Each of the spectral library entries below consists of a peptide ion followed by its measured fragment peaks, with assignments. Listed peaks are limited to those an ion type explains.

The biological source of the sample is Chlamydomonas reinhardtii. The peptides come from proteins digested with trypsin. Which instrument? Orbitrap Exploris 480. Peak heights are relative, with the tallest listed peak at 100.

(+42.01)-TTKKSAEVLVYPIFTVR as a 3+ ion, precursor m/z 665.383
BEGIN PEAKS
159.077, 13.35 [internal SA]
175.119, 23.77 [y1]
183.150, 17.74 [internal PI-CO]
185.165, 21.70 [internal VL-CO]
201.124, 5.85 [internal TV]
211.144, 9.88 [internal PI]
213.160, 17.27 [internal VL]
358.213, 5.96 [y3-NH3]
366.724, 16.31 [y6^2]
394.712, 12.30 [b7^2]
522.305, 19.20 [y4]
635.390, 13.51 [y5]
732.441, 100.00 [y6]
770.405, 10.34 [b7-H2O]
788.416, 37.45 [b7]
887.490, 14.06 [b8]
895.505, 60.16 [y7]
994.574, 70.95 [y8]
995.577, 80.03 [y8 13C]
1107.659, 24.98 [y9]
END PEAKS
Estimated probability: 95%

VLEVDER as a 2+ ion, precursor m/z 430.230
BEGIN PEAKS
158.093, 20.00 [y1-NH3]
175.120, 100.00 [y1]
185.166, 59.26 [a2]
213.160, 22.50 [b2]
304.162, 26.91 [y2]
518.258, 12.87 [y4]
647.301, 59.74 [y5]
760.386, 16.04 [y6]
END PEAKS
Estimated probability: 90%
Competing matches: VLEEVDR (5%)

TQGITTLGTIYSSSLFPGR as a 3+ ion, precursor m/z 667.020
BEGIN PEAKS
155.082, 18.90 [internal PG]
175.119, 61.28 [y1]
187.145, 14.47 [internal IT-CO]
215.140, 20.23 [internal IT]
230.114, 35.84 [b2]
287.137, 22.20 [b3]
312.169, 26.56 [y3-NH3]
329.194, 76.61 [y3]
476.262, 91.16 [y4]
589.346, 40.92 [y5]
602.316, 15.50 [b6]
676.378, 61.28 [y6]
763.410, 65.72 [y7]
850.444, 100.00 [y8]
855.456, 46.07 [b9-H2O]
968.544, 20.73 [b10-H2O]
1013.506, 97.85 [y9]
END PEAKS
Estimated probability: 99%